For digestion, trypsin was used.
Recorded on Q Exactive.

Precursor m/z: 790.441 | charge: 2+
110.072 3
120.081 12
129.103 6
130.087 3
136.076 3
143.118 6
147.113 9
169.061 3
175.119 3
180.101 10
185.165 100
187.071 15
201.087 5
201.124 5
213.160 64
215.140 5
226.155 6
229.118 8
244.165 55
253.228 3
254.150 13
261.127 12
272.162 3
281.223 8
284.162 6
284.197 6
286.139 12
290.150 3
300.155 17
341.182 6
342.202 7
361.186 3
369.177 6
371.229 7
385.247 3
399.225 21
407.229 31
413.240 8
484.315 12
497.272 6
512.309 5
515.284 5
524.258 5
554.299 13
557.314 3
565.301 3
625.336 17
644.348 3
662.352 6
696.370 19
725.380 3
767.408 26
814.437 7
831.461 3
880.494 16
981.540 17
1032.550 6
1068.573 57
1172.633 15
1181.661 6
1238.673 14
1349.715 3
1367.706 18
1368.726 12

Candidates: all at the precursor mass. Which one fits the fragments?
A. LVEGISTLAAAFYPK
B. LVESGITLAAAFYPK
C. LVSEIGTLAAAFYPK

Result: A, LVEGISTLAAAFYPK. Matches (b and y ions) = 17 for A, 13 for B and 11 for C.

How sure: 99%
Peaks accounted for: y1 +K = 147.113 | y2 +P = 244.165 | y3 +Y = 407.229 | y4 +F = 554.299 | y5 +A = 625.336 | y6 +A = 696.370 | y7 +A = 767.408 | y8 +L = 880.494 | y9 +T = 981.540 | y10 +S = 1068.573 | y11 +I = 1181.661 | y12 +G = 1238.673 | y13 +E = 1367.706 | b2 +LV = 213.160 | b3 +E = 342.202 | b4 +G = 399.225 | b5 +I = 512.309 | y1-H2O = 129.103 | y1-NH3 = 130.087 | y2-H2O = 226.155 | y13-H2O = 1349.715 | y14-NH3²⁺ = 725.380 | a2 = 185.165 | a4 = 371.229 | a5 = 484.315 | int EG-H2O = 169.061 | int EG = 187.071 | int IS = 201.124 | int TL = 215.140 | int VE = 229.118 | int VEG = 286.139 | int AAF = 290.150 | int EGI = 300.155 | int AAAF = 361.186 | imm. F = 120.081 | imm. Y = 136.076